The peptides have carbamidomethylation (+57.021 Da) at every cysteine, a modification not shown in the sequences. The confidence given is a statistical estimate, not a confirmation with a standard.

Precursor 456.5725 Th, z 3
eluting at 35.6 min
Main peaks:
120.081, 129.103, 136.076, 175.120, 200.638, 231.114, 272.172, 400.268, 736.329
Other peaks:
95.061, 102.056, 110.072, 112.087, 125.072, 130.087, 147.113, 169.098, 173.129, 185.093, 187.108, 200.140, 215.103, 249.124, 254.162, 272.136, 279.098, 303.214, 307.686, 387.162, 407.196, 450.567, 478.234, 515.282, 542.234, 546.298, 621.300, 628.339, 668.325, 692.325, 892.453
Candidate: EFAKYDVDPRK
Reliability: high, 99%
Mods: none
Formula: C62H94N16O19
Theoretical neutral mass: 1366.6881 Da
Matched peaks:
102.06,a1
112.09,Imm-R-17
120.08,Imm-F
129.10,y1-18
130.09,y1-17
136.08,Imm-Y
147.11,y1
187.11,int. DV-28
200.14,int. AK
200.64,y3^2+
215.10,int. DV
249.12,a2
254.16,int. PR
279.10,int. YD
303.21,y2
307.69,y5^2+
400.27,y3
407.20,int. KYD
450.57,precursor-18^3+
478.23,int. AKYD
546.30,y9^2+
621.30,b5-18
736.33,b6-18
892.45,y7

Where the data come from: Species listed for the study: Homo sapiens and Mus musculus. The sample: material: cortex; genotype: wild type; treatment: immunoprecipitation with anti-CUL3; time: adult; extract: immunoprecipitate. The protease here was trypsin. Acquired on Q Exactive with HCD.